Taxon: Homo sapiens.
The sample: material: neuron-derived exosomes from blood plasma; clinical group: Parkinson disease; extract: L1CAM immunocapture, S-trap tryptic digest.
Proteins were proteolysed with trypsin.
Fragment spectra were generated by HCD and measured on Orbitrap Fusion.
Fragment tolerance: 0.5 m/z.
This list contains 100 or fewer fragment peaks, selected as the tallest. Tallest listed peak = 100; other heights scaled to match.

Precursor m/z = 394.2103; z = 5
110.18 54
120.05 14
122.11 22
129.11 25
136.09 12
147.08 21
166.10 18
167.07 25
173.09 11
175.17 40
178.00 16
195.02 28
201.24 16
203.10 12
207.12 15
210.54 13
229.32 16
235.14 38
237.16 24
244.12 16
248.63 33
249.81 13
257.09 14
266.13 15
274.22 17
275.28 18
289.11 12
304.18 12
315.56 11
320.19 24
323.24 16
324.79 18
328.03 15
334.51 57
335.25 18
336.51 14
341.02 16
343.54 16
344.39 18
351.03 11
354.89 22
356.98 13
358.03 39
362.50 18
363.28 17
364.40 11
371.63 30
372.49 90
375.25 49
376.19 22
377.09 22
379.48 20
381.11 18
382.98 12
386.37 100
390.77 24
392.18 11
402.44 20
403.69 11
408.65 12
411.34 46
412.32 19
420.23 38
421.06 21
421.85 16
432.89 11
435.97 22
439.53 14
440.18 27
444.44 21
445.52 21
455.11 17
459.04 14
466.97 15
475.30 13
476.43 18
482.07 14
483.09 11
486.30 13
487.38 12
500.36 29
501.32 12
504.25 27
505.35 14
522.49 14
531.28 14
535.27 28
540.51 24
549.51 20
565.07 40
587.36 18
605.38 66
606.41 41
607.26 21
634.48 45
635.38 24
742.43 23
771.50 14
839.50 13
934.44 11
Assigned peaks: 386.37 = b7^2 | 605.38 = y5 | 110.18 = immonium H | 375.25 = y3 | 634.48 = b6 | 175.17 = y1 | 565.07 = b10^2 | 420.23 = y7^2 | 500.36 = b9^2 | 535.27 = b5 | 195.02 = b2 | 504.25 = y4 | 167.07 = a2 | 635.38 = b6+i | 742.43 = y6 | 435.97 = b8^2 | 549.51 = y9^2 | 587.36 = y5-18 | 274.22 = y2 | 266.13 = b3 | 771.50 = b7 | 486.30 = y4-18 | 839.50 = y7
Plausible peptides:
1) GHARLVHVEEPHTETVR, probability 0.99
Modifications: none
Monoisotopic mass: 1966.0133 Da
Share of listed intensity explained: 33%
Backbone bonds with an ion: 14 of 16
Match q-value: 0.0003
Source protein: Alpha-2-macroglobulin (A2M, P01023)
Protein positions: 716-732
Organism: Homo sapiens
Neutral mass: 1966.015 Da